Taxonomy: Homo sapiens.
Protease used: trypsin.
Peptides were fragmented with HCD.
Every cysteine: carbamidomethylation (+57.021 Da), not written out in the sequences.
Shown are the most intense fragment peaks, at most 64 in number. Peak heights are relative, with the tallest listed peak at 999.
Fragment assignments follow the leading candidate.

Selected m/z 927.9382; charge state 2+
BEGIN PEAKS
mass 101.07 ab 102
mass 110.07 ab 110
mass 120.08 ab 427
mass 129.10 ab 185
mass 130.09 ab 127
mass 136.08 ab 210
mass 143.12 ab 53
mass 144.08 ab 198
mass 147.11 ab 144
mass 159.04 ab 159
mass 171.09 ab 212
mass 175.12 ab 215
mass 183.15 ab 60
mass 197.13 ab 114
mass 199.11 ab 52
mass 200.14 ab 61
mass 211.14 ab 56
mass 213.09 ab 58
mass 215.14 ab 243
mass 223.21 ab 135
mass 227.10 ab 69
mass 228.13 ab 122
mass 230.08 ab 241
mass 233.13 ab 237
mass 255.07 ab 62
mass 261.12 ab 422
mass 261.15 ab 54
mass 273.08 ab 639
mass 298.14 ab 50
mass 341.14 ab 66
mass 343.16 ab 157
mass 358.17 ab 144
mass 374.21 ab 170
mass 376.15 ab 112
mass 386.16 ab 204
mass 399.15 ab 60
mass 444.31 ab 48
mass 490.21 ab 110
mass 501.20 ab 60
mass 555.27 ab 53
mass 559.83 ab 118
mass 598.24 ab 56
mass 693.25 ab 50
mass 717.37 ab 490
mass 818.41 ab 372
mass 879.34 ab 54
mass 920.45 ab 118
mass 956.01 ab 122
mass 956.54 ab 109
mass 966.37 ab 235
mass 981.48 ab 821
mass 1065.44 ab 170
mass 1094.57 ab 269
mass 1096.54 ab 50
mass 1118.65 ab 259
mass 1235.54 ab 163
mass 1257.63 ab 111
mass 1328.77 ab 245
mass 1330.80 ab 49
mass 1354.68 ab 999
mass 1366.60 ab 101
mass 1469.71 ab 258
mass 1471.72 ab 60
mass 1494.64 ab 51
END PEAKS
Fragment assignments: imm. F at 120.08; imm. Y at 136.08; b1 at 159.04; y1 at 175.12; internal-TP at 199.11; internal-NI-CO at 200.14; internal-DP at 213.09; internal-NI at 228.13; internal-PY-CO at 233.13; b2-H2O at 255.07; internal-PY at 261.12; b2 at 273.08; internal-NID at 343.16; a3 at 358.17; internal-PYI at 374.21; internal-DPY at 376.15; b3 at 386.16; b4 at 501.20; b5 at 598.24; y7 at 717.37; y8 at 818.41; y9 at 981.48; y10 at 1094.57; y11 at 1257.63; y12 at 1354.68; y13 at 1469.71
Proposed sequence: (carb)-DNIDPYIYTPFGSGPR, 99%
PTMs: carbamylation on the N-terminus | Theoretical neutral mass: 1853.8584 Da | Precursor error: +1.8 ppm | Intensity explained: 61% | Bonds covered: 10 of 15